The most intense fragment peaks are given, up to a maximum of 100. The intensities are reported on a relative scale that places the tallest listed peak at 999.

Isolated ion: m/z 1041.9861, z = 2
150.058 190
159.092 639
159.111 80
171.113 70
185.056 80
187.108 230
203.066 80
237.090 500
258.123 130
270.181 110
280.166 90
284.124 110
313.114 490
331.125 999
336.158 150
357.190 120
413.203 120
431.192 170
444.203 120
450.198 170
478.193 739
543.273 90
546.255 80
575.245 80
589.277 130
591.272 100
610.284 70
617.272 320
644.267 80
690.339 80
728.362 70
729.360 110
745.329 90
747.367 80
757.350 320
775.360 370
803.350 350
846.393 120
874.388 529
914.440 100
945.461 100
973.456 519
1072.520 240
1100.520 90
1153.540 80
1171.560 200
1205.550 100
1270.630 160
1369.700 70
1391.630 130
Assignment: DSQFPSIPDAFWWAVVSM, probability 0.99
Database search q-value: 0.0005
Protein match: Potassium voltage-gated channel subfamily A member 2 (Kcna2, P63141)
Species: Mus musculus
Cleavage: one end was not made by the enzyme
Peak identities: 331.125 [b(3)] | 478.193 [b(4)] | 159.092 [immonium W] | 237.090 [y(2)] | 313.114 [b(3)-H2O] | 775.360 [b(7)] | 803.350 [internal-PDAFWW] | 617.272 [internal-PDAFW] | 757.350 [b(7)-H2O] | 187.108 [internal-VS] | 150.058 [y(1)] | 431.192 [internal-PDAF] | 450.198 [a(4)] | 336.158 [y(3)] | 258.123 [internal-WA] | 1391.630 [b(12)] | 357.190 [internal-WAV] | 413.203 [internal-SIPD] | 444.203 [internal-WWA] | 270.181 [internal-AVV] | 284.124 [internal-PDA] | 591.272 [internal-AFWW] | 1205.550 [b(11)] | 543.273 [internal-WWAV] | 159.111 [internal-VS-CO] | 185.056 [b(2)-H2O] | 203.066 [b(2)] | 575.245 [b(5)] | 644.267 [b(6)-H2O] | 747.367 [a(7)] | 171.113 [internal-AV]

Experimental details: The sample was prepared from Mus musculus. The sample: material: brain. Digestion of the proteins employed trypsin. Instrument of acquisition: Q Exactive.